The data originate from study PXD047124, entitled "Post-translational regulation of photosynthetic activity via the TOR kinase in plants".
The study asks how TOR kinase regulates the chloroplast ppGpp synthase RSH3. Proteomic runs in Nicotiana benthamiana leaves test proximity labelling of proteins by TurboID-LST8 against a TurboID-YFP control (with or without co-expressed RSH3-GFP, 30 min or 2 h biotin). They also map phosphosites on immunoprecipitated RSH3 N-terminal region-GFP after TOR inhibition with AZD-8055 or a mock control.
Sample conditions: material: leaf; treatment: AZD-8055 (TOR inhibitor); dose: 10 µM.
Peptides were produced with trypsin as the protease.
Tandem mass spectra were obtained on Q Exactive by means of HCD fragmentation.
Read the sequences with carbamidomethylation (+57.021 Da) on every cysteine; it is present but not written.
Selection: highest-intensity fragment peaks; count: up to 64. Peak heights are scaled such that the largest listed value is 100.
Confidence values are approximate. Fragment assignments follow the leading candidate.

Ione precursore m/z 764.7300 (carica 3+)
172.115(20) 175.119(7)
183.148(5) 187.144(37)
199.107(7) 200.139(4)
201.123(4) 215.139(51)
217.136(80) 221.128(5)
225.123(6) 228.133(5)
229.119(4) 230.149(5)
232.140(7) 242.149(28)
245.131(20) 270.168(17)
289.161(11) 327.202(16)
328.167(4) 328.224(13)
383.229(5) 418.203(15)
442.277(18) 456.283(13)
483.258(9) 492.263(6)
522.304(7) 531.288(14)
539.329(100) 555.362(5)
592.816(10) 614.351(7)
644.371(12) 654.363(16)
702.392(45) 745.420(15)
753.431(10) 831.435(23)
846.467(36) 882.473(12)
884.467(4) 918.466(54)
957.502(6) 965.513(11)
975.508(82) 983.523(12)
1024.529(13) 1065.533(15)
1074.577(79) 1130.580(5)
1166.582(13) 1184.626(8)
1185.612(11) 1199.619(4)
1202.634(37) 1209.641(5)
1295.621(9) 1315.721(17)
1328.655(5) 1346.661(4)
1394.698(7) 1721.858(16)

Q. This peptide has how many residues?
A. Length: 20 residues.

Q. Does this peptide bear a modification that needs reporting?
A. Nope.

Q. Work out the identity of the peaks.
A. 175.119: y1+ | 232.140: y2+ | 442.277: y4+ | 539.329: y5+ | 270.168: y5++ | 702.392: y6+ | 831.435: y7+ | 918.466: y8+ | 1065.533: y9+ | 1166.582: y10+ | 1295.621: y11+ | 1394.698: y12+ | 1721.858: y15+ | 1024.529: y18++ | 245.131: b2+ | 522.304: y5-NH3+ | 1209.641: b11-H2O+ | 217.136: a2+ | 327.202: internal-PTK | 328.167: internal-PMV | 654.363: internal-PTKPMV

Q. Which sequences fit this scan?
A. MIPTKPMVVETFSEYPPLGR
Confidence: high, 99%

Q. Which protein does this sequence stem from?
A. Elongation factor 1-alpha (P43643, Nicotiana tabacum), residues 392 to 411 (not unique: other genes encoding it, 7).

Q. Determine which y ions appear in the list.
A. y1, y2, y4, y5, y6, y7, y8, y9, y10, y11, y12, y15 and y18.

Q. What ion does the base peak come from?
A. mz=539.329; ion=y5+; description=the last 5 residues (PPLGR), charge 1+